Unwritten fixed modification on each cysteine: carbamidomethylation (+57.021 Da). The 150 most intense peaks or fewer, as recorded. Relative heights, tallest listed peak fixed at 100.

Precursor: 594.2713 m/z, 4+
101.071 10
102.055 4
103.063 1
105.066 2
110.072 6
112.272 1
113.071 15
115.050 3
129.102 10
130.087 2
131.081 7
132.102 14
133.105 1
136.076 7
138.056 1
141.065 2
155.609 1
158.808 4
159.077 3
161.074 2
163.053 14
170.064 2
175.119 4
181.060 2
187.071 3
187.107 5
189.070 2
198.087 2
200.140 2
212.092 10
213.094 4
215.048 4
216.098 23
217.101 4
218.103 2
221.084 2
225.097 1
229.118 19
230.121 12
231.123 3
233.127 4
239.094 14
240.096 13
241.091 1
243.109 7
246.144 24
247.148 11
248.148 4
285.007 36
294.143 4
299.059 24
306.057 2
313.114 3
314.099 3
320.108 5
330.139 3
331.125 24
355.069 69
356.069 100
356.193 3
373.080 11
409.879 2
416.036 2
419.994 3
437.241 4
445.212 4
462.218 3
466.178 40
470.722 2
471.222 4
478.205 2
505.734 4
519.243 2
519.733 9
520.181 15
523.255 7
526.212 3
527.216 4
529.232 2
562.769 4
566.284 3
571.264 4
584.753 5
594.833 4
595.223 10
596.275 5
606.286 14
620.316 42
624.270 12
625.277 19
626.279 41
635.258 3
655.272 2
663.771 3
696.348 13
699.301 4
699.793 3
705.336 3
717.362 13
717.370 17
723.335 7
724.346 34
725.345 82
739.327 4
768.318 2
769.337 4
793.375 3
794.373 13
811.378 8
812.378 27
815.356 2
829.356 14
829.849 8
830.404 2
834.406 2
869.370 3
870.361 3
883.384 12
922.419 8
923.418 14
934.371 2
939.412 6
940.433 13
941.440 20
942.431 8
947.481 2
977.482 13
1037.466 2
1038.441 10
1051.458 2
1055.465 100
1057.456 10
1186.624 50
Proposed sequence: GTGENSTCREPHAPYPPGYQR, 0.90
Modified residues: only the fixed ones | Formula: C100H148N32O34S | Matched intensity: 13% | Cleavages seen: 9 of 20 | Protein: Protocadherin Fat 1 (FAT1, Q14517) | Protein positions: 4505-4525 | Neutral mass: 2373.056 Da | Residues whose order the peaks leave open: G1-T2, E4-R9, E10-H12, P14-Y15, G18-Q20
Peak annotations:
m/z 175.119: y1
m/z 523.255: y4
m/z 620.316: y5
m/z 717.370: y6
m/z 977.482: y8
m/z 471.222: y12^3
m/z 739.327: y19^3
m/z 159.077: b2
m/z 216.098: b3
m/z 663.771: b12^2
m/z 699.301: b13^2
m/z 829.356: b15^2
m/z 141.065: b2-H2O
m/z 198.087: b3-H2O
m/z 655.272: b12-NH3^2
m/z 869.370: b16-NH3^2
m/z 131.081: a2
m/z 101.071: Imm-Q
m/z 102.055: Imm-E
m/z 110.072: Imm-H
m/z 136.076: Imm-Y
m/z 217.101: b3 isotope

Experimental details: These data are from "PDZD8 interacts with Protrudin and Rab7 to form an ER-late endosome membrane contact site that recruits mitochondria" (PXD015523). The biological source of the sample is Homo sapiens. Experimental condition: strain: HCT116; material: cells; treatment: DSP crosslinking; extract: immunoprecipitation, on-bead tryptic digest. The proteins were cleaved with trypsin. Spectra from Q Exactive Plus. The peak lists were processed by MaxQuant, which moves fragments of known charge to their 1+ m/z.